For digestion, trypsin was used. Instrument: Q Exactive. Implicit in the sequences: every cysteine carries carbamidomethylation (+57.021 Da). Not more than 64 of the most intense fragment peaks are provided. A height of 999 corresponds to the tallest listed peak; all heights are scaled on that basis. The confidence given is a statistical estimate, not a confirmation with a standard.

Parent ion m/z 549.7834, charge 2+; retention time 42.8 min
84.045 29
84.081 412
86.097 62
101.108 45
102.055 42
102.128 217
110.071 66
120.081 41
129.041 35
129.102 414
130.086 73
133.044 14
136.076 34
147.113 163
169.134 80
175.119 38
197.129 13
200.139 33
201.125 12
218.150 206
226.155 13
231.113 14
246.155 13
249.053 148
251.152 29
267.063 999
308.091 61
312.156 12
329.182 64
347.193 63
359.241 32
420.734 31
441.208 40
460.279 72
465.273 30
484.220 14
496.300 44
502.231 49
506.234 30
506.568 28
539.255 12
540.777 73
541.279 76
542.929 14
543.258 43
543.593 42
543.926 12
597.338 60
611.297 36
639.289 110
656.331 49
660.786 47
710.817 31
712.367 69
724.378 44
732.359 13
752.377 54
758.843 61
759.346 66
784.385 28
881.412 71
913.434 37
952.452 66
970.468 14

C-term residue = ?
It is lysine (K).

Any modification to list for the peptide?
Yes, list cyclisation to pyroglutamate on the N-terminus.

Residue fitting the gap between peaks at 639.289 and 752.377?
They sit 113.088 apart, and that matches leucine or isoleucine (L/I) (residue mass 113.084).

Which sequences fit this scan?
[Gln->pyro-Glu]-QFKDHIEAK (confident)

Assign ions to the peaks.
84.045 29 a_1
84.081 412 immonium K-NH3
86.097 62 immonium L/I
101.108 45 immonium K
102.055 42 immonium E
102.128 217 none
110.071 66 immonium H
120.081 41 immonium F
129.041 35 none
129.102 414 y_1-H2O
130.086 73 y_1-NH3
133.044 14 none
136.076 34 none
147.113 163 y_1
169.134 80 none
175.119 38 none
197.129 13 none
200.139 33 y_2-H2O
201.125 12 y_2-NH3
218.150 206 y_2
226.155 13 none
231.113 14 a_2
246.155 13 none
249.053 148 none
251.152 29 none
267.063 999 none
308.091 61 none
312.156 12 none
329.182 64 y_3-H2O
347.193 63 y_3
359.241 32 none
420.734 31 y_7++
441.208 40 b_7++
460.279 72 y_4
465.273 30 none
484.220 14 b_4-H2O
496.300 44 none
502.231 49 b_4
506.234 30 none
506.568 28 none
539.255 12 none
540.777 73 prec-H2O++
541.279 76 prec-NH3++
542.929 14 none
543.258 43 none
543.593 42 none
543.926 12 none
597.338 60 y_5
611.297 36 a_5
639.289 110 b_5
656.331 49 none
660.786 47 none
710.817 31 none
712.367 69 y_6
724.378 44 a_6
732.359 13 none
752.377 54 b_6
758.843 61 none
759.346 66 none
784.385 28 none
881.412 71 b_7
913.434 37 none
952.452 66 b_8
970.468 14 none
Another precursor seems to contribute: KPVDEYEQCHLAR (3+), giving y_1 175.119, b_2 226.155, y_2 246.155, y_3 359.241, y_4 496.300, y_5 656.331, b_6 732.359, y_6 784.385, y_7 913.434